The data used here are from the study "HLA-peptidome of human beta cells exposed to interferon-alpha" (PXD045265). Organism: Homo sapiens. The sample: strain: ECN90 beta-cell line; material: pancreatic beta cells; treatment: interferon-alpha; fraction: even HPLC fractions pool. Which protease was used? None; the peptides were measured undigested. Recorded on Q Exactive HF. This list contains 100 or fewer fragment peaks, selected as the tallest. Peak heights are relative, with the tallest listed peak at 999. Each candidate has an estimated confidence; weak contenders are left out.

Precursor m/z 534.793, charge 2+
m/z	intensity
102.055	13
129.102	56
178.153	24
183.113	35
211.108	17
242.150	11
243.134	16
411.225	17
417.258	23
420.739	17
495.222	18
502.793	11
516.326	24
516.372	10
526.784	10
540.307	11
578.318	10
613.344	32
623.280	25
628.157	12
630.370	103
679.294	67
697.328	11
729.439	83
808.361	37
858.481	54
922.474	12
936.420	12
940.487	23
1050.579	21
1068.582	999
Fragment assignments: 417.258 -> y3; 516.326 -> y4; 630.370 -> y5; 729.439 -> y6; 858.481 -> y7; 211.108 -> b2; 922.474 -> b8; 129.102 -> y1-H2O; 613.344 -> y5-NH3; 420.739 -> y7-H2O²⁺; 183.113 -> a2; 1068.582 -> precursor; 102.055 -> immonium E
Potential peptides:
1. (pyro)-QVEVNVRNK (prob. 0.99)
Elemental formula: C45H77N15O15 | Explained intensity: 81% | Backbone bonds with an ion: 6 of 8 | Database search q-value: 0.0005 | Protein: Hepatocyte growth factor-regulated tyrosine kinase substrate (HGS, O14964) | Position in protein: 99-107 | Species: Homo sapiens | Order not fixed by the main ion series: Q1-V2, R7-N8